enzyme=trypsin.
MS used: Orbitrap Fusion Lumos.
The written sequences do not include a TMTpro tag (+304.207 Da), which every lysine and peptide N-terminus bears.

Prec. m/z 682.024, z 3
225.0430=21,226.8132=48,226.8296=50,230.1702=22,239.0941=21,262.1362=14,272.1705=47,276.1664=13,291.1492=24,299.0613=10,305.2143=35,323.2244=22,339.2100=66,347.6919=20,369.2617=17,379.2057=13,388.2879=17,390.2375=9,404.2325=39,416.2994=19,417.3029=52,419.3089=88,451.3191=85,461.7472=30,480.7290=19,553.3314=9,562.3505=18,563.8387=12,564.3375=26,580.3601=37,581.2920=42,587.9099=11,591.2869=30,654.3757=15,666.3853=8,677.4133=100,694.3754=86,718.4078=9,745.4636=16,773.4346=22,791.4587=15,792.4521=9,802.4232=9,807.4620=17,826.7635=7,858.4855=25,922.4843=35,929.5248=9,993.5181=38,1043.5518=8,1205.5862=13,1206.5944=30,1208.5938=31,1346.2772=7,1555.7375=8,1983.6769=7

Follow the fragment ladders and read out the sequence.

A precursor at m/z 682.024 with charge 3+ means a neutral mass of 2043.050 Da.

y series, read from the C-terminus, beginning at water plus a proton (19.018):
y1 451.3191: +432.3013 = K(+304.21)
y2 580.3601: +129.0410 = E
y3 677.4133: +97.0532 = P
y4 791.4587: +114.0454 = N
Gap between the last y ion and the whole peptide (MH+): 1252.60 = an open gap

b series, N-terminal end first, starting from the mass of a proton (1.007):
b2 581.2920: +580.2847 = a gap that may be E + M(+15.99), after taking off the terminal +304.21 (this step gives no order)
b3 694.3754: +113.0834 = L/I
b4 807.4620: +113.0866 = L/I
b5 922.4843: +115.0223 = D
b6 993.5181: +71.0338 = A

From b 993.5181, y 791.4587 and the neutral mass: 260.09 = a gap that may be E + M (this step gives no order)

Putting the steps together: [580.2847]LLDA[260.09]NPEK. This is not a full sequence. L is written for L/I.

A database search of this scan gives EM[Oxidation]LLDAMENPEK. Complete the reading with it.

- [TMTpro]-EM[Oxidation]: calculated 580.285, observed 580.2847
- ME: calculated 260.083, observed 260.09
Total: 2043.051 Da calculated, 2043.050 Da from the precursor.

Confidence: 99%
Assigned peaks: 305.2143 cleaved tag, 339.2100 y3(2+), 451.3191 y1, 562.3505 y2-H2O, 580.3601 y2, 581.2920 b2, 666.3853 a3, 677.4133 y3, 694.3754 b3, 791.4587 y4, 807.4620 b4, 858.4855 b5-CH4SO, 922.4843 b5, 929.5248 b6-CH4SO, 993.5181 b6